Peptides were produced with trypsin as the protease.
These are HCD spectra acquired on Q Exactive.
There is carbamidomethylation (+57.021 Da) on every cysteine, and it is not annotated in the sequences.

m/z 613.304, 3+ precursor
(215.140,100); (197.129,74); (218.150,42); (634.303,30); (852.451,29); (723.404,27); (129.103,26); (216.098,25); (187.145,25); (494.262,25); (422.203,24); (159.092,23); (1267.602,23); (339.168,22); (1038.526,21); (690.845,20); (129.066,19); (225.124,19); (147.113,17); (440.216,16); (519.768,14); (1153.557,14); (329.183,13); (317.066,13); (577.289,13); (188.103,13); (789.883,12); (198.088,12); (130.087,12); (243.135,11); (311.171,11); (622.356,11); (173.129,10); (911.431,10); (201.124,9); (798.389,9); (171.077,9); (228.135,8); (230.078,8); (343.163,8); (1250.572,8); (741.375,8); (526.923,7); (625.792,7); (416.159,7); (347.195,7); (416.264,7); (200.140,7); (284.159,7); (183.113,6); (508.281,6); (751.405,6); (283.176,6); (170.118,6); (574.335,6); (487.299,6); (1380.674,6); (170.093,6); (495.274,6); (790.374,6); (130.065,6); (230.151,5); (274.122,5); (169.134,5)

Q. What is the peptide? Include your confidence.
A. EINTLNDWETKFEAK [99%]

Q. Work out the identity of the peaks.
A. 129.103 y1-18; 130.087 y1-17; 147.113 y1; 159.092 immonium W; 188.103 internal NT-28; 198.088 internal NT-18; 200.140 y2-18; 201.124 y2-17; 215.140 a2; 216.098 internal NT; 218.150 y2; 225.124 b2-18; 228.135 internal IN; 230.078 internal ND; 230.151 internal TK; 243.135 b2; 329.183 a3; 339.168 b3-18; 343.163 internal LND; 347.195 y3; 416.159 internal NDW; 440.216 b4-18; 494.262 y4; 519.768 y8^2; 622.356 y5; 625.792 y10-17^2; 634.303 y10^2; 690.845 y11^2; 723.404 y6; 741.375 y12^2; 789.883 y13-17^2; 798.389 y13^2; 852.451 y7; 1038.526 y8; 1153.557 y9; 1250.572 y10-17; 1267.602 y10; 1380.674 y11

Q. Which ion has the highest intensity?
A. m/z: 215.140 | Ion: a2 | Description: the first 2 residues (EI), charge 1+, minus CO